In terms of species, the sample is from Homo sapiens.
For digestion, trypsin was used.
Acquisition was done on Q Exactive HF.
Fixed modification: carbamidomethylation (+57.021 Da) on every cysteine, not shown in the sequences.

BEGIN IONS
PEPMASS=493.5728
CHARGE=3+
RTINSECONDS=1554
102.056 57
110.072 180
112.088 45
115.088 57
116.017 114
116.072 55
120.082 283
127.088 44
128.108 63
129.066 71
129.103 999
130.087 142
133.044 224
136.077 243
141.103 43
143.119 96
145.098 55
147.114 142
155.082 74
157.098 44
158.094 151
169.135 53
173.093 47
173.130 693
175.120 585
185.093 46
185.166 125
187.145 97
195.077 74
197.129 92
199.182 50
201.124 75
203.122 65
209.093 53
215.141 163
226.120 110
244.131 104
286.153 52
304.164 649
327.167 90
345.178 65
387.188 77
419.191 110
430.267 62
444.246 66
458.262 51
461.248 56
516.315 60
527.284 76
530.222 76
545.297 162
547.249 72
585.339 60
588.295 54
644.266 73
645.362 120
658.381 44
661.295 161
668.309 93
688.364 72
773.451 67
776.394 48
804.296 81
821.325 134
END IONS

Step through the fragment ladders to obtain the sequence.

The precursor ion at m/z 493.5728 carries charge 3+, so its neutral mass is 1477.697 Da.

The y-ion series, read from the C-terminus, with a start of 19.018 (water plus a proton):
y1 175.120: +156.102 = R
y2 304.164: +129.044 = E
y3 419.191: +115.027 = D
y4 547.249: +128.058 = Q
y5 661.295: +114.046 = N
y6 821.325: +160.030 = C(+57.02)
Last y ion to MH+: 657.38 = an unresolved gap

b ladder (N-terminus first), start = proton (1.007):
b2 201.124: +200.117 = possibly L/I + S, or T + V (order not shown)
b4 444.246: +243.122 = possibly D + K, or R + S (order not shown)
b5 545.297: +101.051 = T
b6 658.381: +113.084 = L/I

These singly charged ions give only part of the sequence: <gap 200.117><gap 243.122>TLCNQDER. L = Leu or Ile.

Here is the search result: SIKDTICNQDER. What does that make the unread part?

SI accounts for the 200.117 gap (calc. 200.116).
KD accounts for the 243.122 gap (calc. 243.122).
Whole peptide: calculated 1477.683 Da, measured 1477.697.

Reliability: very high, 99%
Labelled peaks: 102.056 = imm(E), 112.088 = imm(R-NH3), 133.044 = imm(C(cam)), 158.094 = y1-NH3, 173.130 = a2, 175.120 = y1, 201.124 = b2, 286.153 = y2-H2O, 304.164 = y2, 327.167 = KDT-H2O internal, 345.178 = KDT internal, 419.191 = y3, 444.246 = b4, 458.262 = IKDT internal, 527.284 = b5-H2O, 530.222 = y4-NH3, 545.297 = b5, 547.249 = y4, 644.266 = y5-NH3, 658.381 = b6, 661.295 = y5, 804.296 = y6-NH3, 821.325 = y6